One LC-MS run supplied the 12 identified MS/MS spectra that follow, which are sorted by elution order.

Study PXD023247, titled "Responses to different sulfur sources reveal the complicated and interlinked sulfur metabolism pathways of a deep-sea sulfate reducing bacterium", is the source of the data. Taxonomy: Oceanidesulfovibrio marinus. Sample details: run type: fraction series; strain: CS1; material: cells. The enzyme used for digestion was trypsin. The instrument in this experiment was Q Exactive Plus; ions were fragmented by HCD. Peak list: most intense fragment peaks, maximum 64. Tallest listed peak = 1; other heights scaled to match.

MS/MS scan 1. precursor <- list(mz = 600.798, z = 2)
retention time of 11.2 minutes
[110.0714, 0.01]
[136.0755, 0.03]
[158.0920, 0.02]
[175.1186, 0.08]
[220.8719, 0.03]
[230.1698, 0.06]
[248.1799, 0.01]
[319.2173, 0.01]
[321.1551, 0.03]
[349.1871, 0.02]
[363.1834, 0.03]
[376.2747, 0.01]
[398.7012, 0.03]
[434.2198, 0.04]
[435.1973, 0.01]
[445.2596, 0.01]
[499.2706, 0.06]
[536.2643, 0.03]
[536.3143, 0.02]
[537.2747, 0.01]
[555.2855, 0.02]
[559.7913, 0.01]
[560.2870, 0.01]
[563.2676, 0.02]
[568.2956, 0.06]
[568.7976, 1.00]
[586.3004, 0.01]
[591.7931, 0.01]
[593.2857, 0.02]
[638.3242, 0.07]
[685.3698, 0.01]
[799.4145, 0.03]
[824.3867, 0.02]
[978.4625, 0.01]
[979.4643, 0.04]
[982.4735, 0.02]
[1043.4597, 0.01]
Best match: [TMT6plex]-M[Oxidation]ADSVNYR (probable)
Calculated monoisotopic mass: 1199.5808 Da | Protein match: ATP-binding protein (DQK91_04910, A0A6P1ZLJ9)
Assignments: 136.0755 = imm Y, 158.0920 = y1-NH3+, 175.1186 = y1+, 230.1698 = intact tag, 321.1551 = y2-NH3+, 435.1973 = y3-NH3+, 499.2706 = b3-CH4SO+, 563.2676 = b3+, 568.7976 = parent-CH4SO++, 586.3004 = b4-CH4SO+, 591.7931 = parent-H2O++, 638.3242 = y5+, 685.3698 = b5-CH4SO+, 799.4145 = b6-CH4SO+, 824.3867 = y7+

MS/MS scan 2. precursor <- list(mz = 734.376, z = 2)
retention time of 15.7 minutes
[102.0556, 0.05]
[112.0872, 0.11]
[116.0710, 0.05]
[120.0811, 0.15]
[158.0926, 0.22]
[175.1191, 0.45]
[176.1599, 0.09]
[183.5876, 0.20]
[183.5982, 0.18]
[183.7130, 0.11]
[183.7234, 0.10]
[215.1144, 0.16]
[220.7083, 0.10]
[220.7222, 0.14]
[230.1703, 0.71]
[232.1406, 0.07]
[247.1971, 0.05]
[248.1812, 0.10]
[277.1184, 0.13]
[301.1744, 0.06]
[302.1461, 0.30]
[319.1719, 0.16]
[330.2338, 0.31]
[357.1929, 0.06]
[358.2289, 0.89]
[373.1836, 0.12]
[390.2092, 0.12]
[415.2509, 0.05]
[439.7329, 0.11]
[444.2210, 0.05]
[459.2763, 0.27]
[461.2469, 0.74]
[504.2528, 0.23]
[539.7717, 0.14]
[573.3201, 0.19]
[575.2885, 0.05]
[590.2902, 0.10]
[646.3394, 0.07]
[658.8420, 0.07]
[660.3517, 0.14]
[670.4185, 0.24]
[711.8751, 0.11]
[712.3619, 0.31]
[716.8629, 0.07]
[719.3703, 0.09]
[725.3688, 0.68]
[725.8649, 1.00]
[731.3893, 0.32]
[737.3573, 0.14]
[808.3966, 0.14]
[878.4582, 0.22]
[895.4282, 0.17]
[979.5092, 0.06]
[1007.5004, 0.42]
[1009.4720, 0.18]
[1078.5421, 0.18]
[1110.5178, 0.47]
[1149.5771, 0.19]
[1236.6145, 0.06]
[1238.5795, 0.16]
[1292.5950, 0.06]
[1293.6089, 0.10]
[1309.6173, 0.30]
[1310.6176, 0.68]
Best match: [TMT6plex]-QTNSAFEAASGR (confident)
Calculated monoisotopic mass: 1466.7317 Da
Assignments: 102.0556 = imm E, 112.0872 = imm R-NH3, 120.0811 = imm F, 158.0926 = y1-NH3+, 175.1191 = y1+, 215.1144 = y2-NH3+, 230.1703 = intact tag, 232.1406 = y2+, 277.1184 = FE internal, 302.1461 = y3-NH3+, 319.1719 = y3+, 330.2338 = a1+, 358.2289 = b1+, 373.1836 = y4-NH3+, 390.2092 = y4+, 444.2210 = y5-NH3+, 459.2763 = b2+, 461.2469 = y5+, 573.3201 = b3+, 590.2902 = y6+, 660.3517 = b4+, 725.3688 = parent-H2O++, 725.8649 = parent-NH3++, 731.3893 = b5+, 737.3573 = y7+, 808.3966 = y8+, 878.4582 = b6+, 895.4282 = y9+, 979.5092 = a7+, 1007.5004 = b7+, 1009.4720 = y10+, 1078.5421 = b8+, 1110.5178 = y11+, 1149.5771 = b9+, 1236.6145 = b10+

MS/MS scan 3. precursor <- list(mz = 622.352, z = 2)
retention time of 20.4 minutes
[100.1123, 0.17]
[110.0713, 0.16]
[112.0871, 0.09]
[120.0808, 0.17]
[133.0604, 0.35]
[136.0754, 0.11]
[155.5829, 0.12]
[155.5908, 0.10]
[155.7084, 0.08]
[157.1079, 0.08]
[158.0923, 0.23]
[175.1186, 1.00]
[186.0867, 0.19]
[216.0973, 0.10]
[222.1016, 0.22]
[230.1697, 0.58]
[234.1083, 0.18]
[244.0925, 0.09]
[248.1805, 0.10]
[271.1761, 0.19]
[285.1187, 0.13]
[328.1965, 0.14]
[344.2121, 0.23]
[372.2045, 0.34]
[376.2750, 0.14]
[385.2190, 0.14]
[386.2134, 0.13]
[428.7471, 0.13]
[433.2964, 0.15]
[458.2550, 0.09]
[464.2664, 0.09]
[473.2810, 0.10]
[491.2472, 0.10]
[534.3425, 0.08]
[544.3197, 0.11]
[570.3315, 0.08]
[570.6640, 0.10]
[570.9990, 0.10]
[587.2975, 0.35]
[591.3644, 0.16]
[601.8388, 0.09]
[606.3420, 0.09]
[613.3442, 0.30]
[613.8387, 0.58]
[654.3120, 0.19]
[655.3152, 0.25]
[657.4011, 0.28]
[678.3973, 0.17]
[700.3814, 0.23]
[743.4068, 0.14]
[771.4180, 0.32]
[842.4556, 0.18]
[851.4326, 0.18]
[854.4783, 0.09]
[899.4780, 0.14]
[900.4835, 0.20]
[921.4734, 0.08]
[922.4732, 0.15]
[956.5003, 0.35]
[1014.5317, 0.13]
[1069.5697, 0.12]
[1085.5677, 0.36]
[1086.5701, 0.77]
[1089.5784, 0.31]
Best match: [TMT6plex]-NNELAAGGLR (confident)
Calculated monoisotopic mass: 1242.6883 Da
Assignments: 112.0871 = imm R-NH3, 157.1079 = y1-H2O+, 158.0923 = y1-NH3+, 175.1186 = y1+, 186.0867 = AGG internal, 216.0973 = NE-CO internal, 230.1697 = intact tag, 244.0925 = NE internal, 271.1761 = y2-NH3+, 328.1965 = y3-NH3+, 344.2121 = b1+, 385.2190 = y4-NH3+, 458.2550 = b2+, 473.2810 = y5+, 544.3197 = y6+, 587.2975 = b3+, 613.3442 = parent-H2O++, 613.8387 = parent-NH3++, 657.4011 = y7+, 700.3814 = b4+, 771.4180 = b5+, 842.4556 = b6+, 899.4780 = b7+, 900.4835 = y9+, 956.5003 = b8+

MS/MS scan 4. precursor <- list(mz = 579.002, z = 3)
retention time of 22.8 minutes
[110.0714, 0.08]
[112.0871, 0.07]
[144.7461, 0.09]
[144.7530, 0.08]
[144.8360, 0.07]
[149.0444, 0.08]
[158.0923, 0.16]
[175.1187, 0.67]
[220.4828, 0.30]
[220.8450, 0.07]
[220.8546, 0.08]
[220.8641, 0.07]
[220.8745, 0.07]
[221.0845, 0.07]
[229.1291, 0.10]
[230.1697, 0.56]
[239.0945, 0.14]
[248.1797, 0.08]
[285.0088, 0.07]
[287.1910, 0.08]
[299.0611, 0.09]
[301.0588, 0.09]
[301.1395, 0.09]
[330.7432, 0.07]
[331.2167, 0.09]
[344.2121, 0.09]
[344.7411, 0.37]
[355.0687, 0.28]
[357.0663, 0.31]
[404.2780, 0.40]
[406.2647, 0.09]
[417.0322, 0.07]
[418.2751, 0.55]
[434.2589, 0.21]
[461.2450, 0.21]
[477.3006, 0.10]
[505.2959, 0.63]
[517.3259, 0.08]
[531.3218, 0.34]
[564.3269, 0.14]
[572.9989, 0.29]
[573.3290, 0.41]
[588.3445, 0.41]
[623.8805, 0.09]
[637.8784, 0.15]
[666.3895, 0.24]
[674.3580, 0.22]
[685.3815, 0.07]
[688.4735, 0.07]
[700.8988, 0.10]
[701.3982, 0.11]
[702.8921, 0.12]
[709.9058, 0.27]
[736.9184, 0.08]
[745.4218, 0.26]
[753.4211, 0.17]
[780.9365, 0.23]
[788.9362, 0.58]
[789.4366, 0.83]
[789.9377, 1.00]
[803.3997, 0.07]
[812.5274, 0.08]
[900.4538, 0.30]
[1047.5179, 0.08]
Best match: [TMT6plex]-TK[TMT6plex]FPENVGSAAR (confident)
Calculated monoisotopic mass: 1733.9830 Da | Protein match: tRNA (cytidine/uridine-2'-O-)-methyltransferase TrmJ (trmJ, A0A6P1ZGV2)
Assignments: 112.0871 = imm R-NH3, 158.0923 = y1-NH3+, 175.1187 = y1+, 229.1291 = y2-NH3+, 230.1697 = intact tag, 331.2167 = b1+, 344.7411 = b2++, 418.2751 = b3++, 461.2450 = y5+, 531.3218 = b5++, 572.9989 = parent-H2O+++, 573.3290 = parent-NH3+++, 588.3445 = b6++, 637.8784 = b7++, 666.3895 = b8++, 674.3580 = y7+, 688.4735 = b2+, 700.8988 = b9-H2O++, 701.3982 = b9-NH3++, 702.8921 = y11++, 709.9058 = b9++, 745.4218 = b10++, 780.9365 = b11++, 803.3997 = y8+, 900.4538 = y9+, 1047.5179 = y10+

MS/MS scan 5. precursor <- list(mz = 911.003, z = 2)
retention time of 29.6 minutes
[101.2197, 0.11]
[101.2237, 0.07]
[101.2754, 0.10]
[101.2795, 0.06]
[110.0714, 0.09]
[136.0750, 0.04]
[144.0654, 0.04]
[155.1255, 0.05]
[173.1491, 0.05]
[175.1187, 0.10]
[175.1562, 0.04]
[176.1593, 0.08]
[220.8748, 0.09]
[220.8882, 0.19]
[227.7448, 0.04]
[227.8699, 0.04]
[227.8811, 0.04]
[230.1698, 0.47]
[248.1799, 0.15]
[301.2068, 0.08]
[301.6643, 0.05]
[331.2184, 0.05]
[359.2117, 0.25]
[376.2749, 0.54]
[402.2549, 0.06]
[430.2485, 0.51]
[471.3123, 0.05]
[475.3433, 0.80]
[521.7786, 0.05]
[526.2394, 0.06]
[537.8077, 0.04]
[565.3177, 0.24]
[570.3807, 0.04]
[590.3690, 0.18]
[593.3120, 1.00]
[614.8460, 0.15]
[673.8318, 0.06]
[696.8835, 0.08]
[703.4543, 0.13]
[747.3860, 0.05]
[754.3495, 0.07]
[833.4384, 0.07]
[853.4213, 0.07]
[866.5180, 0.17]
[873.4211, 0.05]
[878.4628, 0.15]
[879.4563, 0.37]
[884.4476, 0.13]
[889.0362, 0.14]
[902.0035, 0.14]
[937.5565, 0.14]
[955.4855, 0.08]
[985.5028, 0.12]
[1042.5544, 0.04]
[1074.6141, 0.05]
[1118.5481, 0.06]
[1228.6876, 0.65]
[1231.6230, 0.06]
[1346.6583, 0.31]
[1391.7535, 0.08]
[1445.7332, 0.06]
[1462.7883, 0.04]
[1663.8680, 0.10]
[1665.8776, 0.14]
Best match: [TMT6plex]-EAYPGHAYLDVK[TMT6plex] (confident)
Calculated monoisotopic mass: 1819.9874 Da | Protein match: Glutaredoxin (DQK91_04495, A0A6P1ZNN6)
Assignments: 110.0714 = imm H, 136.0750 = imm Y, 230.1698 = intact tag, 331.2184 = a1+, 359.2117 = b1+, 376.2749 = y1+, 402.2549 = a2+, 430.2485 = b2+, 475.3433 = y2+, 526.2394 = PGHAY internal, 537.8077 = y7++, 565.3177 = a3+, 590.3690 = y3+, 593.3120 = b3+, 614.8460 = y9++, 673.8318 = b10++, 703.4543 = y4+, 747.3860 = b5+, 866.5180 = y5+, 884.4476 = b6+, 902.0035 = parent-H2O++, 937.5565 = y6+, 955.4855 = b7+, 1074.6141 = y7+, 1118.5481 = b8+, 1228.6876 = y9+, 1231.6230 = b9+, 1346.6583 = b10+, 1391.7535 = y10+, 1445.7332 = b11+, 1462.7883 = y11+

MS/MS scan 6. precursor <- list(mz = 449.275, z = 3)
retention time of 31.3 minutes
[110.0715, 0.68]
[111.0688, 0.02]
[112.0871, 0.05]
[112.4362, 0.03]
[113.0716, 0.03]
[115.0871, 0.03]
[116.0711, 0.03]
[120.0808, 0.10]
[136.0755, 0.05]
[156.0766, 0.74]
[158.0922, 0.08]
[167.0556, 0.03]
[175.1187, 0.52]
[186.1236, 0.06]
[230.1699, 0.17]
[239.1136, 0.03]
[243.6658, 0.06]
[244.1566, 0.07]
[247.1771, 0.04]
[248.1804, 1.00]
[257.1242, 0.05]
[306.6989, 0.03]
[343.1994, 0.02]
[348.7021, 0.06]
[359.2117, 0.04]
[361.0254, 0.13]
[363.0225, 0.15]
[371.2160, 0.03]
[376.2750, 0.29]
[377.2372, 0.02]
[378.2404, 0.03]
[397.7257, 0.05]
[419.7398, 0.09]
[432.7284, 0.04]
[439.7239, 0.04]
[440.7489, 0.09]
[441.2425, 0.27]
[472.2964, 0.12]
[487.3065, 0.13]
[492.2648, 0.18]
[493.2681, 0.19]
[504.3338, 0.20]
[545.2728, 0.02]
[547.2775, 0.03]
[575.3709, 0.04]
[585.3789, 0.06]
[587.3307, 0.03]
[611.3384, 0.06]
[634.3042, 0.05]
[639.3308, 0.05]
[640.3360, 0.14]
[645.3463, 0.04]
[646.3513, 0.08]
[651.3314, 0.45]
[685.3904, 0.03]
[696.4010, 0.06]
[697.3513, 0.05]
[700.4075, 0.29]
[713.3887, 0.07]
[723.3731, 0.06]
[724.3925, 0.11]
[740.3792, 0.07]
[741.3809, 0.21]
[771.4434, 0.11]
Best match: [TMT6plex]-ELLDAAQK[TMT6plex] (confident)
Calculated monoisotopic mass: 1344.8019 Da
Assignments: 230.1699 = intact tag, 244.1566 = y2-NH3++, 359.2117 = b1+, 376.2750 = y1+, 472.2964 = b2+, 487.3065 = y2-NH3+, 504.3338 = y2+, 575.3709 = y3+, 585.3789 = b3+, 700.4075 = b4+, 771.4434 = b5+

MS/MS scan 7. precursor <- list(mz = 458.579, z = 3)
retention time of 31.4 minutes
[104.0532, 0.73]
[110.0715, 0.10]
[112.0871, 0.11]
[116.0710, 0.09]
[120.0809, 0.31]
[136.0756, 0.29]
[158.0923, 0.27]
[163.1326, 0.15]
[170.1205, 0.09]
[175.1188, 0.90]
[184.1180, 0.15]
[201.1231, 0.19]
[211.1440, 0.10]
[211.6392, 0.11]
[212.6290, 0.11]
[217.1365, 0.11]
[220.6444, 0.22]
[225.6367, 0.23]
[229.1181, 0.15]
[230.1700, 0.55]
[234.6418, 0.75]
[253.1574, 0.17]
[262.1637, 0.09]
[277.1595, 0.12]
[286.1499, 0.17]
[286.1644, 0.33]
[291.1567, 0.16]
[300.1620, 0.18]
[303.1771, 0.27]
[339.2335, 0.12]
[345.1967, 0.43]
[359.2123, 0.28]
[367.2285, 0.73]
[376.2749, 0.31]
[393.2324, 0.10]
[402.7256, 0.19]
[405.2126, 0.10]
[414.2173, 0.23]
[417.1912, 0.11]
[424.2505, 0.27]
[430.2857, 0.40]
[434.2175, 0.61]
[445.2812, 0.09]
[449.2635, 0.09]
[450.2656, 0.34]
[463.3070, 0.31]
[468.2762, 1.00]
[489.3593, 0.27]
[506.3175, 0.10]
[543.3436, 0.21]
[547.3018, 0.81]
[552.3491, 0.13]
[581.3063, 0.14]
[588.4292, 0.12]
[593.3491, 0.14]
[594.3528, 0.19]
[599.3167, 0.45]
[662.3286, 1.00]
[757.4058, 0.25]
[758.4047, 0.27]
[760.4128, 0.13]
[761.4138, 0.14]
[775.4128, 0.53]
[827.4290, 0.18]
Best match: [TMT6plex]-HTMLDLMQR (confident)
Calculated monoisotopic mass: 1372.7158 Da
Assignments: 104.0532 = imm M, 110.0715 = imm H, 112.0871 = imm R-NH3, 158.0923 = y1-NH3+, 175.1188 = y1+, 184.1180 = b1++, 201.1231 = LD-CO internal, 225.6367 = b2-H2O++, 229.1181 = LD internal, 230.1700 = intact tag, 234.6418 = b2++, 286.1499 = y2-NH3+, 291.1567 = b3-H2O++, 300.1620 = b3++, 303.1771 = y2+, 339.2335 = a1+, 367.2285 = b1+, 405.2126 = b5-H2O++, 414.2173 = b5++, 417.1912 = y3-NH3+, 434.2175 = y3+, 450.2656 = b2-H2O+, 468.2762 = b2+, 547.3018 = y4+, 581.3063 = b3-H2O+, 599.3167 = b3+, 662.3286 = y5+, 757.4058 = y6-H2O+, 775.4128 = y6+, 827.4290 = b5+

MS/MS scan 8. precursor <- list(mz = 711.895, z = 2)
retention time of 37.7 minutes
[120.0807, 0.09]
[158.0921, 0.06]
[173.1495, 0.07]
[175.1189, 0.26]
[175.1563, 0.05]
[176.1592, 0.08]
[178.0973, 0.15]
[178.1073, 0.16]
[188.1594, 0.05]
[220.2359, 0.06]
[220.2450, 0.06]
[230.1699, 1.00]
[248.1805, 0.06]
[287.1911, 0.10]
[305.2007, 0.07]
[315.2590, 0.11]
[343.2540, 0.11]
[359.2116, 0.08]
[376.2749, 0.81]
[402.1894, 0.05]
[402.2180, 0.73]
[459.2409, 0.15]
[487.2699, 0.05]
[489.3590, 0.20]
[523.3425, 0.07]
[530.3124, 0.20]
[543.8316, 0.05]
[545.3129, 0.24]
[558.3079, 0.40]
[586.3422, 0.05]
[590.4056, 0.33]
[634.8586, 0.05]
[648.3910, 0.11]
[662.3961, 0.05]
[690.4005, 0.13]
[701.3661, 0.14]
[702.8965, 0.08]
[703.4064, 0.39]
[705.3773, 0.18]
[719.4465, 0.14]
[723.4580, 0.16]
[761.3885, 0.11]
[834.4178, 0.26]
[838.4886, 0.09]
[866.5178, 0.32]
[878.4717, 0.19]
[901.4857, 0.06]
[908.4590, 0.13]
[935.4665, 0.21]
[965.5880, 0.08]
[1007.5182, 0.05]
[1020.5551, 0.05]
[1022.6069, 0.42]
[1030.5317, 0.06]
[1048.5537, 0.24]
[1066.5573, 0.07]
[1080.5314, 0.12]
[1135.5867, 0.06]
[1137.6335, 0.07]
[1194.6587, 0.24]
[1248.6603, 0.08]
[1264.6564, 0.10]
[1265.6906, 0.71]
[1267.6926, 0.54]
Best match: [TMT6plex]-ISDSEFVQLR (probable)
Calculated monoisotopic mass: 1421.7717 Da | Protein match: protein-glutamate O-methyltransferase (DQK91_12875, A0A6P1ZFV8)
Assignments: 120.0807 = imm F, 158.0921 = y1-NH3+, 175.1189 = y1+, 230.1699 = intact tag, 315.2590 = a1+, 343.2540 = b1+, 545.3129 = b3+, 662.3961 = y5+, 761.3885 = b5+, 878.4717 = y7+, 908.4590 = b6+, 1007.5182 = b7+, 1080.5314 = y9+, 1135.5867 = b8+, 1248.6603 = b9+
Probable second peptide in the scan: [TMT6plex]-GDGVFETLK[TMT6plex] (2+, m/z 712.41): 376.2749 = y1+, 402.2180 = b2+, 459.2409 = b3+, 489.3590 = y2+, 558.3079 = b4+, 590.4056 = y3+, 705.3773 = b5+, 719.4465 = y4+, 834.4178 = b6+, 866.5178 = y5+, 935.4665 = b7+, 965.5880 = y6+, 1022.6069 = y7+, 1048.5537 = b8+, 1137.6335 = y8+

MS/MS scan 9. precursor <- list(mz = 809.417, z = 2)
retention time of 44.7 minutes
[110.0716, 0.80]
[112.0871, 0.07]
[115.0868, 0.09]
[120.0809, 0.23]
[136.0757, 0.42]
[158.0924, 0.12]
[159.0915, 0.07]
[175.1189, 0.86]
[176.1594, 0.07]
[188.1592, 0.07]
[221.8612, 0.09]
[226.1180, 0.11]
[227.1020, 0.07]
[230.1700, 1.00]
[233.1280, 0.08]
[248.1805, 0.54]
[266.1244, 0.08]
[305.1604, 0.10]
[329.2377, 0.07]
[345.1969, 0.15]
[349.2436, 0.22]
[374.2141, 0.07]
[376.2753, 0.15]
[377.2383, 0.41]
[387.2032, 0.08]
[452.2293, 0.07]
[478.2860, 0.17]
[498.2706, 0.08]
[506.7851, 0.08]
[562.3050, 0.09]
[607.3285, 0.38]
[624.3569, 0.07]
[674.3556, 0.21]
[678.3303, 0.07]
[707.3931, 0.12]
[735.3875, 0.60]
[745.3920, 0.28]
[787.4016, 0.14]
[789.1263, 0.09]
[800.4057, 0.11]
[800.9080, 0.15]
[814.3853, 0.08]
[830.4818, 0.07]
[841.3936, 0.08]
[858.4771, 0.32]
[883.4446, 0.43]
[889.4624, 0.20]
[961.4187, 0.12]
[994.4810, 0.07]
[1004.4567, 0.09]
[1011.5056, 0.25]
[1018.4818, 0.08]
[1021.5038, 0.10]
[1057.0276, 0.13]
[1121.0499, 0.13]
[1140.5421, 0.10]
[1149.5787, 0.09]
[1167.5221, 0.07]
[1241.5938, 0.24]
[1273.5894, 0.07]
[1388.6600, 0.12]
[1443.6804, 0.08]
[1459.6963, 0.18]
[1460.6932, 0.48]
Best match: [TMT6plex]-FTEQPGPYFFR (confident)
Calculated monoisotopic mass: 1616.8190 Da | Protein match: Copper resistance system multicopper oxidase (E8L03_02415, A0ABX6NDL7)
Assignments: 112.0871 = imm R-NH3, 120.0809 = imm F, 136.0757 = imm Y, 158.0924 = y1-NH3+, 175.1189 = y1+, 226.1180 = QP internal, 230.1700 = intact tag, 305.1604 = y2-NH3+, 349.2436 = a1+, 377.2383 = b1+, 452.2293 = y3-NH3+, 478.2860 = b2+, 607.3285 = b3+, 707.3931 = a4+, 735.3875 = b4+, 800.4057 = parent-H2O++, 800.9080 = parent-NH3++, 883.4446 = y7+, 889.4624 = b6+, 994.4810 = y8-NH3+, 1011.5056 = y8+, 1140.5421 = y9+, 1149.5787 = b8+, 1241.5938 = y10+

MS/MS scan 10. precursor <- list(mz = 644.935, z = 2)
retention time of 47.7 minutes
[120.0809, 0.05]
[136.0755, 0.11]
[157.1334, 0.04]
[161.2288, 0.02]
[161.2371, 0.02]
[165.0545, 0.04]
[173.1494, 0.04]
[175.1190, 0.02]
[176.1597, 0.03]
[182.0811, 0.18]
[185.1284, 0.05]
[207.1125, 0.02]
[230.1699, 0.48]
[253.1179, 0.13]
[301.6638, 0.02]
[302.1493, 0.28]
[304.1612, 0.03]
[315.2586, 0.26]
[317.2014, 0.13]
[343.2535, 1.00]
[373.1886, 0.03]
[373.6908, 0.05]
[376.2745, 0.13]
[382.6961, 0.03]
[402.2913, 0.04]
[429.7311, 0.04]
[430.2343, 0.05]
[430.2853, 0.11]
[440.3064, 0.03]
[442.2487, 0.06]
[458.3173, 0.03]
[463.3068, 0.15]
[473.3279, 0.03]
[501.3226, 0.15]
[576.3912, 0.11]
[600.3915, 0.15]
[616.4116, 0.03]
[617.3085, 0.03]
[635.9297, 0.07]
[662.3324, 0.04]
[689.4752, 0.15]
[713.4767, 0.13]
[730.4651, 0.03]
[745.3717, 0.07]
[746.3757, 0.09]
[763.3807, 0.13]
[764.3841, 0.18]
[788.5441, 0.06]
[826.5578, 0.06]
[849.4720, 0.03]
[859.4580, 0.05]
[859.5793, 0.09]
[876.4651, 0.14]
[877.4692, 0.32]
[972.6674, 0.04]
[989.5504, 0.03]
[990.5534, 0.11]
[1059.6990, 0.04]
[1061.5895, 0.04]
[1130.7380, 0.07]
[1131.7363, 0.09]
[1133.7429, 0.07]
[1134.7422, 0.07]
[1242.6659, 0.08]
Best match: [TMT6plex]-SIAVLLSK[TMT6plex] (confident)
Calculated monoisotopic mass: 1287.8532 Da | Protein match: Chromosome partitioning protein ParA (DQK91_01730, A0A6P1ZQX6)
Assignments: 230.1699 = intact tag, 317.2014 = b1+, 376.2745 = y1+, 402.2913 = a2+, 430.2853 = b2+, 463.3068 = y2+, 473.3279 = a3+, 501.3226 = b3+, 576.3912 = y3+, 600.3915 = b4+, 635.9297 = parent-H2O++, 689.4752 = y4+, 713.4767 = b5+, 788.5441 = y5+, 826.5578 = b6+, 859.5793 = y6+, 972.6674 = y7+

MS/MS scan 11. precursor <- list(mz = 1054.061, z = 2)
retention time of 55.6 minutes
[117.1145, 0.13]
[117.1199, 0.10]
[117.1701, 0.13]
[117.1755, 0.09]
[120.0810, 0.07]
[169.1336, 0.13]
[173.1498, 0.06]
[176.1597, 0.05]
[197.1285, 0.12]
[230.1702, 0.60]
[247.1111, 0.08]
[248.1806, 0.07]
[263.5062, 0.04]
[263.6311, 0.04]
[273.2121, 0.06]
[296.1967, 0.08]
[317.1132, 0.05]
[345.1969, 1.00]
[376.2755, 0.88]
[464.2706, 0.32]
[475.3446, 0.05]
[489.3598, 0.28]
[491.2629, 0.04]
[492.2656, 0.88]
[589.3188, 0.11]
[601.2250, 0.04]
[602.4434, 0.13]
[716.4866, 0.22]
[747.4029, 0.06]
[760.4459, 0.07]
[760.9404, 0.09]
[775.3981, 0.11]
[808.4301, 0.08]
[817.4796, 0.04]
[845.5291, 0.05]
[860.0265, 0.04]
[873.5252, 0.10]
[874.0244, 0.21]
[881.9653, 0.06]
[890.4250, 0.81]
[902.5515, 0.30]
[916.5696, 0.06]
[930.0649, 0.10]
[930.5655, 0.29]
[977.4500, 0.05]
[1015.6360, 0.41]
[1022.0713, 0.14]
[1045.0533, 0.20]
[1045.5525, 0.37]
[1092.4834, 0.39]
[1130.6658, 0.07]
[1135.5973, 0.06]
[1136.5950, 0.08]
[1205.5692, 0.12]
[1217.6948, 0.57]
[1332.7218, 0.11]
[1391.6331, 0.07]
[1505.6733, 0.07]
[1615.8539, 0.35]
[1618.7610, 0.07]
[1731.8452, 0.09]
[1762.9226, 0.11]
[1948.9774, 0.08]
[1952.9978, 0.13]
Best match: [TMT6plex]-DFPWDSDIGENLLK[TMT6plex] (confident)
Calculated monoisotopic mass: 2106.1039 Da
Assignments: 120.0810 = imm F, 230.1702 = intact tag, 345.1969 = b1+, 376.2755 = y1+, 464.2706 = a2+, 489.3598 = y2+, 492.2656 = b2+, 589.3188 = b3+, 601.2250 = PWDSD internal, 602.4434 = y3+, 716.4866 = y4+, 747.4029 = a4+, 775.3981 = b4+, 808.4301 = y12++, 845.5291 = y5+, 881.9653 = y13++, 890.4250 = b5+, 902.5515 = y6+, 977.4500 = b6+, 1015.6360 = y7+, 1045.0533 = parent-H2O++, 1045.5525 = parent-NH3++, 1092.4834 = b7+, 1130.6658 = y8+, 1205.5692 = b8+, 1217.6948 = y9+, 1332.7218 = y10+, 1391.6331 = b10+, 1505.6733 = b11+, 1615.8539 = y12+, 1618.7610 = b12+, 1731.8452 = b13+, 1762.9226 = y13+

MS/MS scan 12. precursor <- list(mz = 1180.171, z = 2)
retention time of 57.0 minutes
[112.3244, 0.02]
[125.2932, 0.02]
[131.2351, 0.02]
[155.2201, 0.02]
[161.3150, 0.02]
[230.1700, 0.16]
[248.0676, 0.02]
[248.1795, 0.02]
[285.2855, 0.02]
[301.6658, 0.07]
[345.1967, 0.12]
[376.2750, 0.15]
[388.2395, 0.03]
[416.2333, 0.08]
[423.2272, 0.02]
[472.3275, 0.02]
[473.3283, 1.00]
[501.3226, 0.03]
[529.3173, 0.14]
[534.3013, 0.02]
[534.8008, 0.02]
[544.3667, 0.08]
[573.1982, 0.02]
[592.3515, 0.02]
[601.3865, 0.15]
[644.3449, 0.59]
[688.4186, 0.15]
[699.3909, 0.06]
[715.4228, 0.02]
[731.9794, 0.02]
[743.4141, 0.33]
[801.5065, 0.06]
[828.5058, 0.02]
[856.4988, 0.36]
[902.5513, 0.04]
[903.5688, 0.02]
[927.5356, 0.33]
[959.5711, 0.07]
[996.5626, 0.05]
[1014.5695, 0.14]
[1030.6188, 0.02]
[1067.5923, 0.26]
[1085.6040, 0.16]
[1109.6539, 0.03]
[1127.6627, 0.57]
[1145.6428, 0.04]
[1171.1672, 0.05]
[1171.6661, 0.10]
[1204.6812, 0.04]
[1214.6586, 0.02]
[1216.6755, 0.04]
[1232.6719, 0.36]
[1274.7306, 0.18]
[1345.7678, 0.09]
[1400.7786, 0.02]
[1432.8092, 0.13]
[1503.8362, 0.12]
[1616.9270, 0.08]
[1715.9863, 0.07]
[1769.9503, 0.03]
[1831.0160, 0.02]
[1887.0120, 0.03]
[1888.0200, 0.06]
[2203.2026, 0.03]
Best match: [TMT6plex]-DALDVLASAFPAGTLSGAPK[TMT6plex] (confident)
Calculated monoisotopic mass: 2358.3201 Da | Protein match: Anthranilate synthase component I family protein (DQK91_05025, A0A6P1ZKA9)
Assignments: 230.1700 = intact tag, 345.1967 = b1+, 376.2750 = y1+, 388.2395 = a2+, 416.2333 = b2+, 473.3283 = y2+, 501.3226 = a3+, 529.3173 = b3+, 544.3667 = y3+, 601.3865 = y4+, 644.3449 = b4+, 688.4186 = y5+, 715.4228 = a5+, 743.4141 = b5+, 801.5065 = y6+, 828.5058 = a6+, 856.4988 = b6+, 902.5513 = y7+, 927.5356 = b7+, 959.5711 = y8+, 996.5626 = b8-H2O+, 1014.5695 = b8+, 1030.6188 = y9+, 1067.5923 = b9-H2O+, 1085.6040 = b9+, 1109.6539 = y10-H2O+, 1127.6627 = y10+, 1171.1672 = parent-H2O++, 1171.6661 = parent-H2O++ iso1, 1204.6812 = a10+, 1214.6586 = b10-H2O+, 1232.6719 = b10+, 1274.7306 = y11+, 1345.7678 = y12+, 1432.8092 = y13+, 1503.8362 = y14+, 1616.9270 = y15+, 1715.9863 = y16+, 1831.0160 = y17+, 1887.0120 = b18+, 1888.0200 = b18+ iso1